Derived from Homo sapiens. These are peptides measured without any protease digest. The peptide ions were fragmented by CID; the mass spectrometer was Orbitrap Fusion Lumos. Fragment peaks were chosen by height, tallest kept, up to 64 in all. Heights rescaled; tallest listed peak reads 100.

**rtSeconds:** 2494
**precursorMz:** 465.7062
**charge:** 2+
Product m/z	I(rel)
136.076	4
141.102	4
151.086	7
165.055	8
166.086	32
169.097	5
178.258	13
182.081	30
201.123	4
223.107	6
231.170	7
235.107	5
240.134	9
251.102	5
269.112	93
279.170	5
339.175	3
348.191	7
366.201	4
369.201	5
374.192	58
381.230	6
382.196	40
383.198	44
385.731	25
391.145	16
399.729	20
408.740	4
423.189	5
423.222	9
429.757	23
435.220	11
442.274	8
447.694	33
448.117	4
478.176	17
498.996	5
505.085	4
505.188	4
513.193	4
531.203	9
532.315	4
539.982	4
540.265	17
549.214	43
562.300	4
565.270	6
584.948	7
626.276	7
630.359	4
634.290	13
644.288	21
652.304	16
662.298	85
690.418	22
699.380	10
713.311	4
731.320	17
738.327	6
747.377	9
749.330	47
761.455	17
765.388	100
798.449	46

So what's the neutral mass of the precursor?
Multiplying (m/z − 1.00728) by 2 gives a neutral mass of 929.398 Da.

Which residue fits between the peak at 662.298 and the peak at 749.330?
Measured gap 87.032 versus residue mass 87.032: a match to serine (S).

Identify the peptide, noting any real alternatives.
SSDTSALSY
ID confidence: 99%
Competing matches: none in contention

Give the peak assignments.
136.076,imm(Y)
182.081,y1
201.123,internal LS
251.102,y2-H2O
269.112,y2
382.196,y3
391.145,b4
435.220,y4-H2O
478.176,b5
531.203,b6-H2O
540.265,y5
549.214,b6
644.288,b7-H2O
662.298,b7
731.320,b8-H2O
738.327,y7-H2O
749.330,b8
Looks chimeric with: HPTSAASIF, charge 2, m/z 465.74; its peaks: y1 166.086, y2 279.170, y3 366.201, b6 565.270, b7 652.304, b8 765.388